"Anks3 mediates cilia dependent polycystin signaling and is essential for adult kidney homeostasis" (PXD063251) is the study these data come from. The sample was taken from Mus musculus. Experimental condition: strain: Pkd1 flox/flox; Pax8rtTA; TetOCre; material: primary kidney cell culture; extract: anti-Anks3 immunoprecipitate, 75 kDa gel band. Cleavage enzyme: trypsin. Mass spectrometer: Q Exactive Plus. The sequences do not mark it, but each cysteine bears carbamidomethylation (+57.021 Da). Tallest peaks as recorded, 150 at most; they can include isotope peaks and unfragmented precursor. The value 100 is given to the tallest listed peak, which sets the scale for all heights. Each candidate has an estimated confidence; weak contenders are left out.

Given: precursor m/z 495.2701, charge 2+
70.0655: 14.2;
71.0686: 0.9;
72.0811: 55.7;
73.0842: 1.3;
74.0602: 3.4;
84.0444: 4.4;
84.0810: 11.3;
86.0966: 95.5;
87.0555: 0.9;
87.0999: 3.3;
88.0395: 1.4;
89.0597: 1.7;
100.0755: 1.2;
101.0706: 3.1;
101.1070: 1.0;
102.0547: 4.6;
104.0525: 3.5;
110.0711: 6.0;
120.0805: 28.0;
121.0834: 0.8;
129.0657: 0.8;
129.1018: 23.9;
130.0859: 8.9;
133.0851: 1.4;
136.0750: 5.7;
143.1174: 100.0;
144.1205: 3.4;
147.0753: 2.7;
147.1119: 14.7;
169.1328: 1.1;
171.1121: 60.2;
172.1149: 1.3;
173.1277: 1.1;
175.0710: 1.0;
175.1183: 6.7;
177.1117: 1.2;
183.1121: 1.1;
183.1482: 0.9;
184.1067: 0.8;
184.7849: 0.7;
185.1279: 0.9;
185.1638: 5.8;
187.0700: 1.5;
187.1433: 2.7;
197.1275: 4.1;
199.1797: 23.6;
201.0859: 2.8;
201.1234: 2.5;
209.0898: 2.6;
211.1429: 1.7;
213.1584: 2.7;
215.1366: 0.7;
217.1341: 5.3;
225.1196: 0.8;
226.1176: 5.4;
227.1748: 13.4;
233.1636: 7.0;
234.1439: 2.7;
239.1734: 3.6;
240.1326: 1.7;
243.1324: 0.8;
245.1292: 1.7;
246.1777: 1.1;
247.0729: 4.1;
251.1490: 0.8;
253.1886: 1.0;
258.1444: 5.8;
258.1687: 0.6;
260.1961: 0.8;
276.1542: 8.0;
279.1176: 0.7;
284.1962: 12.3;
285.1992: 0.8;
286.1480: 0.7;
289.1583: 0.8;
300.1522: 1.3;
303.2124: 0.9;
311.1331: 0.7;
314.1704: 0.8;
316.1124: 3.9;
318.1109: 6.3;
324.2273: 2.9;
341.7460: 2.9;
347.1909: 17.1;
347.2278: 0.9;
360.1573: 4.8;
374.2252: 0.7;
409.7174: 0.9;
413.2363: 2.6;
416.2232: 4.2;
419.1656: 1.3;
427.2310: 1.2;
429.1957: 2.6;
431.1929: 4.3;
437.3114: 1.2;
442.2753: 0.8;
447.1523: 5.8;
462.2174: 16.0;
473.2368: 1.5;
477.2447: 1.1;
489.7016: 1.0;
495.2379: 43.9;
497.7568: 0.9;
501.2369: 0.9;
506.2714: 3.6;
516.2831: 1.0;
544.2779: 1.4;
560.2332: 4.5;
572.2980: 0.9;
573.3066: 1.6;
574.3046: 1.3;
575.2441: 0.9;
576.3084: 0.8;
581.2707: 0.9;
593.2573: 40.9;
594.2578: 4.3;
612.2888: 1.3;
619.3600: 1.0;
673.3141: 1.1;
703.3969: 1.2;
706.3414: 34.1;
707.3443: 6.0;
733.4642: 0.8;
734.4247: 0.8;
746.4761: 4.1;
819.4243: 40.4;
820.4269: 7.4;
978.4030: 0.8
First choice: AVLLMDAEK (0.99)
Modified residues: none
Molecular formula: C43H76N10O14S
Share of listed intensity explained: 74%
Bonds covered: 7 of 8
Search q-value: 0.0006
Species: Mus musculus
Order not fixed by the main ion series: A1-V2
Peak assignments: y1 = 147.1119, y2 = 276.1542, y3 = 347.1909, y4 = 462.2174, y5 = 593.2573, y6 = 706.3414, y7 = 819.4243, b2 = 171.1121, b3 = 284.1962, y1-H2O = 129.1018, y1-NH3 = 130.0859, y2-H2O = 258.1444, y5-H2O = 575.2441, a2 = 143.1174, int(VL-CO) = 185.1638, int(DA) = 187.0700, int(LL-CO) = 199.1797, int(AE) = 201.0859, int(VL) = 213.1584, int(LM-CO) = 217.1341, int(LL) = 227.1748, int(LM) = 245.1292, int(MD) = 247.0729, int(DAE) = 316.1124, int(MDA) = 318.1109, int(LMD) = 360.1573, int(LMDA) = 431.1929, int(MDAE) = 447.1523, V immonium = 72.0811, E-H2O immonium = 84.0444, K-NH3 immonium = 84.0810, L/I immonium = 86.0966, D immonium = 88.0395, K immonium = 101.1070, E immonium = 102.0547, M immonium = 104.0525, V immonium+i = 73.0842, L/I immonium+i = 87.0999, a2+i = 144.1205, b2+i = 172.1149, b3+i = 285.1992, y5+i = 594.2578, y6+i = 707.3443, y7+i = 820.4269